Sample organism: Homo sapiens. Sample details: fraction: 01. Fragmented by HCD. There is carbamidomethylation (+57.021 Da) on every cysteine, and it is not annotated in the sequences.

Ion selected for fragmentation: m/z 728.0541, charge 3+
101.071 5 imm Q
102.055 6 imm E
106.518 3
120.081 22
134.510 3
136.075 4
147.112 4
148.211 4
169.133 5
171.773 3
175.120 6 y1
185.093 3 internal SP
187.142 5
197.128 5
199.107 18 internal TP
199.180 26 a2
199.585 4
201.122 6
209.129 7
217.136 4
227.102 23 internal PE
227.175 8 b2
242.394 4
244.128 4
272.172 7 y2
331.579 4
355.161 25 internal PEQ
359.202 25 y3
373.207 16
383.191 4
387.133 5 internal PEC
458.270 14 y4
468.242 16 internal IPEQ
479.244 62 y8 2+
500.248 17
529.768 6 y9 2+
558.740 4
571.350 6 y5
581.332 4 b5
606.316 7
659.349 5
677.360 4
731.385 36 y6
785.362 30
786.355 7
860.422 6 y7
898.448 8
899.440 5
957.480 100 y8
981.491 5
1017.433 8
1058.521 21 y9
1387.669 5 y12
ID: LIPEQITTDITPECLVSPR (0.99)
Calculated mass: 2181.1351 Da
Precursor mass error: +2.4 ppm
Intensity explained: 67%
Bond coverage: 12 of 18
Species: Homo sapiens
Precursor neutral mass: 2181.140 Da
Order not shown by the fragments: P3-Q5, I6-T7, T8-I10